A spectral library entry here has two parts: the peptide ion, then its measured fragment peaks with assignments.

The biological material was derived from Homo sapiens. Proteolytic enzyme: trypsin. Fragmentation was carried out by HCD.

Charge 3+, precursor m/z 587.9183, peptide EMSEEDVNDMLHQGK
1041.505 [0.117] = y9
953.411 [0.060]
942.446 [0.487] = y8
925.424 [0.108] = y8-NH3
924.433 [0.067] = y8-H2O
828.402 [0.253] = y7
751.334 [0.106] = y13^2
739.315 [0.037]
713.375 [0.347] = y6
698.813 [0.106] = y12-H2O^2
684.253 [0.037]
667.203 [0.077]
643.297 [0.182] = y11^2
634.287 [0.214] = y11-H2O^2
582.336 [0.348] = y5
578.774 [0.175] = y10^2
555.206 [0.153]
521.261 [0.191] = y9^2
512.748 [0.068] = y9-NH3^2
471.727 [0.237] = y8^2
469.251 [0.569] = y4
463.213 [0.073] = y8-NH3^2
461.148 [0.127] = int(SEED)
451.242 [0.103] = y4-H2O
443.139 [0.068]
441.144 [0.181]
434.214 [0.076]
427.181 [0.093]
413.149 [0.035]
407.118 [0.076]
379.208 [0.059] = int(LHQ)
361.117 [0.074] = int(NDM)
356.109 [0.070]
346.124 [0.088] = int(SEE)
332.192 [0.266] = y3
330.111 [0.229] = b3-H2O
328.114 [0.070] = int(SEE-H2O)
315.165 [0.249] = y3-NH3
314.182 [0.211] = y3-H2O
312.099 [0.060]
298.138 [0.036]
284.009 [0.068]
266.124 [0.166] = int(HQ)
245.076 [0.151] = int(ED)
243.079 [0.118] = b2-H2O
241.081 [0.089]
233.095 [0.305] = a2
230.077 [0.079] = int(ND)
227.066 [0.076] = int(ED-H2O)
217.082 [0.487] = int(SE)
215.103 [0.061] = int(DV)
215.084 [0.171]
204.134 [0.197] = y2
199.071 [0.327] = int(SE-H2O)
195.076 [0.062]
189.087 [0.303] = int(SE-CO)
187.108 [0.196] = y2-NH3
185.092 [0.461]
171.076 [0.130]
167.081 [1.000]
154.050 [0.109]
129.102 [0.095] = y1-H2O
126.055 [0.085]
110.072 [0.063] = immonium H
Estimated confidence: almost certain

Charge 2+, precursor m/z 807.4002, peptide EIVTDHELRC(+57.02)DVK
1371.653 [0.159] = y11
1368.620 [0.356] = b11
1351.603 [0.051] = b11-H2O isotope
1350.606 [0.048] = b11-H2O
1272.595 [0.358] = y10
1255.552 [0.056]
1171.557 [0.226] = y9
1126.483 [0.076]
1056.520 [0.524] = y8
1027.419 [0.113]
954.457 [0.125]
919.462 [0.238] = y7
824.376 [0.075] = b7
811.352 [0.181]
798.391 [1.000] = precursor-H2O^2
790.408 [0.254]
789.393 [0.223]
776.380 [0.046]
759.373 [0.327]
757.877 [0.043]
743.357 [0.161]
742.877 [0.058] = y12^2
734.344 [0.273] = b12^2
727.376 [0.071]
725.338 [0.145] = b12-H2O^2
720.348 [0.058]
695.327 [0.075] = b6
686.334 [0.486] = y11^2
684.812 [0.590] = b11^2
677.824 [0.049] = y11-NH3^2
677.331 [0.238] = y5
675.807 [0.356] = b11-H2O^2
636.802 [0.341] = y10^2
627.800 [0.059] = y10-H2O^2
586.277 [0.067] = y9^2
563.750 [0.073]
528.765 [0.455] = y8^2
521.237 [0.064] = y4
443.253 [0.049] = b4
342.203 [0.131] = b3
324.191 [0.052] = b3-H2O
322.186 [0.135]
278.155 [0.057]
272.172 [0.043]
246.180 [0.759] = y2
243.133 [0.633] = b2
234.145 [0.058]
228.171 [0.058] = y2-H2O
225.123 [0.077] = b2-H2O
215.138 [0.844] = a2
204.086 [0.065]
201.122 [0.048] = int(VT)
197.128 [0.069]
175.118 [0.138]
168.065 [0.066]
147.112 [0.429] = y1
138.055 [0.154]
136.075 [0.187]
130.086 [0.271] = y1-NH3
129.102 [0.562] = y1-H2O
126.055 [0.045]
110.071 [0.202] = immonium H
102.055 [0.058] = a1
101.071 [0.047]
Estimated confidence: almost certain

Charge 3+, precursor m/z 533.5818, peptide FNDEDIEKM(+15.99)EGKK
1093.552 [0.021] = y9
914.521 [0.017]
865.440 [0.064] = y7
801.448 [0.042] = y7-CH4SO
736.404 [0.049] = y6
726.337 [0.215] = y12^2
717.824 [0.153]
717.330 [0.021] = y12-H2O^2
708.820 [0.022]
695.328 [0.024]
694.337 [0.095] = y12-CH4SO^2
685.826 [0.058]
677.317 [0.023]
672.396 [0.046]
669.315 [0.260] = y11^2
665.329 [0.017]
664.341 [0.022]
661.312 [0.041]
660.302 [0.034]
637.315 [0.103] = y11-CH4SO^2
611.802 [0.050] = y10^2
608.308 [0.041] = y5
605.779 [0.017]
602.795 [0.055] = y10-H2O^2
593.789 [0.016]
590.301 [0.017] = y5-H2O
579.806 [0.041] = y10-CH4SO^2
570.799 [0.046]
547.281 [0.071] = y9^2
544.307 [0.045] = y5-CH4SO
528.244 [0.041]
515.279 [0.039] = y9-CH4SO^2
489.769 [0.056] = y8^2
474.149 [0.046] = int(NDED)
472.294 [0.016]
461.271 [0.044] = y4
457.771 [0.019] = y8-CH4SO^2
446.714 [0.043]
440.729 [0.039]
433.704 [0.079]
432.749 [0.049]
414.703 [0.042]
360.101 [0.095] = int(DED)
359.120 [0.016] = int(NDE)
332.228 [0.051] = y3
299.062 [0.055]
262.118 [0.081] = b2
245.095 [0.039] = b2-NH3
245.073 [0.017]
240.134 [0.018]
239.094 [0.161]
234.123 [0.018] = a2
230.077 [0.042] = int(ND)
225.042 [0.054]
217.098 [0.120]
201.123 [0.043]
186.124 [0.049] = int(GK)
173.128 [0.045]
167.055 [0.018]
147.113 [0.089] = y1
136.075 [0.057]
130.086 [0.052] = y1-NH3
129.102 [0.165] = y1-H2O
120.081 [1.000] = immonium F
Estimated confidence: almost certain